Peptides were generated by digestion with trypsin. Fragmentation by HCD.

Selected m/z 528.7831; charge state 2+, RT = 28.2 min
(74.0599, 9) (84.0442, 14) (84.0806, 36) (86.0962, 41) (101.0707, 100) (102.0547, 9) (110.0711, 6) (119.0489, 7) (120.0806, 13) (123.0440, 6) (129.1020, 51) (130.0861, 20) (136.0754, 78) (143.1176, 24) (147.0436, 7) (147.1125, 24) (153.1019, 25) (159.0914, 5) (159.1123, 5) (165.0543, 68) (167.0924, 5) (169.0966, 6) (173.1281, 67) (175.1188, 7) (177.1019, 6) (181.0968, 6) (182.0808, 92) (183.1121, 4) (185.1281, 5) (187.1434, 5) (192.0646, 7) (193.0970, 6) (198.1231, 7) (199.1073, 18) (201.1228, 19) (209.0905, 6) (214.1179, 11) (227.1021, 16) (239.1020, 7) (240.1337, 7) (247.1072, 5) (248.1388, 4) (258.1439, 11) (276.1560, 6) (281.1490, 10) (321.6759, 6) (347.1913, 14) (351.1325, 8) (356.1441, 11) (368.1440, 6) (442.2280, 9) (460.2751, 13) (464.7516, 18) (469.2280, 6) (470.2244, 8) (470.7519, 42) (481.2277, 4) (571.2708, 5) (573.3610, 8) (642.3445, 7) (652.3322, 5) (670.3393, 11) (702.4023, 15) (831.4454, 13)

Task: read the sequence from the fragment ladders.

The 2+ precursor at m/z 528.7831 corresponds to a neutral mass of 1055.552 Da.

y ladder as read from the C-terminus, with water plus a proton (19.018) as the base:
y1 147.1125: +128.0947 = K
y2 276.1560: +129.0435 = E
y3 347.1913: +71.0353 = A
y4 460.2751: +113.0838 = L/I
y5 573.3610: +113.0859 = L/I
y6 702.4023: +129.0413 = E
y7 831.4454: +129.0431 = E
Final y -> MH+: 225.11 = a mass that would fit P + Q

Combined: (225.11 Da)EELLAEK. These steps give only the mass of each gap. L = Leu or Ile.

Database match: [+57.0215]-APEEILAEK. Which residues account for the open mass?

Gap 225.11 -> [+57.0215]-AP (225.111)
Whole peptide: calculated 1055.550 Da, measured 1055.552.

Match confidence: fairly confident, 90%
Fragment ions: a1 (101.0707), y1-H2O (129.1020), imm. L/I (86.0962), imm. K-NH3 (84.0806), y1 (147.1125), y1-NH3 (130.0861), y8++ (464.7516), y6 (702.4023), imm. E-H2O (84.0442), y3 (347.1913), y7 (831.4454), y4 (460.2751), y2-H2O (258.1439), PEE internal (356.1441), imm. E (102.0547), y5 (573.3610), a2 (198.1231), y2 (276.1560), PEEI internal (469.2280)